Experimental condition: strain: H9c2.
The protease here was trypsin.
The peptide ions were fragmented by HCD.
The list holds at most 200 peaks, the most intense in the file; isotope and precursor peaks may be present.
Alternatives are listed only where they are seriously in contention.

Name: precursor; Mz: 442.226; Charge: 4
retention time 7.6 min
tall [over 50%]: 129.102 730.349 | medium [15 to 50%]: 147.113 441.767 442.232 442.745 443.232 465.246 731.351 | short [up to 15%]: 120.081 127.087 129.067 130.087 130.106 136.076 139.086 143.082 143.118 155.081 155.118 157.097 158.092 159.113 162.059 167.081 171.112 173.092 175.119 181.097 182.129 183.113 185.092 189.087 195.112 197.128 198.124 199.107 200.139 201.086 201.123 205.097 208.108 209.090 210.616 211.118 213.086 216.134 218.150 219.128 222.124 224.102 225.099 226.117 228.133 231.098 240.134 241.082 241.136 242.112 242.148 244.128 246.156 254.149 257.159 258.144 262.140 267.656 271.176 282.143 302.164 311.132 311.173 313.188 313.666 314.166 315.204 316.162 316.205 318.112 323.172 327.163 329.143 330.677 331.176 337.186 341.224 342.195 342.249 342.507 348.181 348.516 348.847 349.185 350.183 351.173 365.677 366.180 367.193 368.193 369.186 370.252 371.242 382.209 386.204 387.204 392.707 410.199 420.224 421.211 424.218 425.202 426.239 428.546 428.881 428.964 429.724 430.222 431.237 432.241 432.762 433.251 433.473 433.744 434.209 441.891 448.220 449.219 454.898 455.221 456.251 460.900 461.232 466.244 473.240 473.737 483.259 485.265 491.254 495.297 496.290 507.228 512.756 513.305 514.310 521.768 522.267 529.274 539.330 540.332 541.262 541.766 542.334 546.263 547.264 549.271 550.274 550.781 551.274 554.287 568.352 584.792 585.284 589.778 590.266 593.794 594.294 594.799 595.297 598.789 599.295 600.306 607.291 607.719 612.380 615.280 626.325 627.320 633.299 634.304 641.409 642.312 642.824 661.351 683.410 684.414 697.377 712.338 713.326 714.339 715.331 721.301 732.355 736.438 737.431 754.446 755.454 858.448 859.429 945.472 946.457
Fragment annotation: 158.092 [y1-17]; 175.119 [y1]; 185.092 [b3-17^2+]; 224.102 [internal-PSG-18]; 240.134 [b2-18]; 241.136 [b2-18 iso1]; 242.112 [internal-PSG]; 246.156 [y2]; 258.144 [b2]; 282.143 [b5-17^2+]; 313.188 [internal-PSK]; 323.172 [internal-QPP]; 329.143 [internal-SGPS]; 348.181 [y10^3+]; 348.516 [y10^3+ iso1]; 348.847 [y10^3+ iso2]; 365.677 [y7^2+]; 366.180 [y7^2+ iso1]; 367.193 [y11^3+]; 368.193 [b3-18]; 386.204 [b3]; 387.204 [b3 iso1]; 421.211 [y8-17^2+]; 428.546 [y13^3+]; 428.881 [y13^3+ iso1]; 429.724 [y8^2+]; 430.222 [y8^2+ iso1]; 431.237 [y4]; 432.241 [y4 iso1]; 460.900 [y14^3+]; 461.232 [y14^3+ iso1]; 465.246 [b4-18]; 466.244 [b4-18 iso1]; 473.240 [y9^2+]; 473.737 [y9^2+ iso1]; 483.259 [b4]; 512.756 [y10-18^2+]; 521.768 [y10^2+]; 522.267 [y10^2+ iso1]; 546.263 [y5]; 547.264 [y5 iso1]; 550.274 [y11^2+]; 550.781 [y11^2+ iso1]; 584.792 [y12-18^2+]; 585.284 [y12-17^2+]; 593.794 [y12^2+]; 594.294 [y12^2+ iso1]; 594.799 [y12^2+ iso2]; 595.297 [y12^2+ iso3]; 615.280 [y6-18]; 633.299 [y6]; 634.304 [y6 iso1]; 642.312 [y13^2+]; 712.338 [y7-18]; 713.326 [y7-17]; 730.349 [y7]; 731.351 [y7 iso1]; 732.355 [y7 iso2]; 858.448 [y8]; 945.472 [y9]
Peptide candidates:
1) EKQPPSGPSKPSDGQAR (high)
Modifications: none | Theoretical neutral mass: 1764.8755 Da | Precursor neutral mass: 1764.875 Da | Residues whose order the peaks leave open: E1-K2, G14-Q15
Further peaks fit a co-eluting peptide: KAAVPTPAK, charge 2, m/z 441.77; its peaks: 147.113 [y1]; 200.139 [b2]; 218.150 [y2]; 271.176 [b3]; 315.204 [y3]; 513.305 [y5]; 683.410 [y7]; 736.438 [b8]; 754.446 [y8]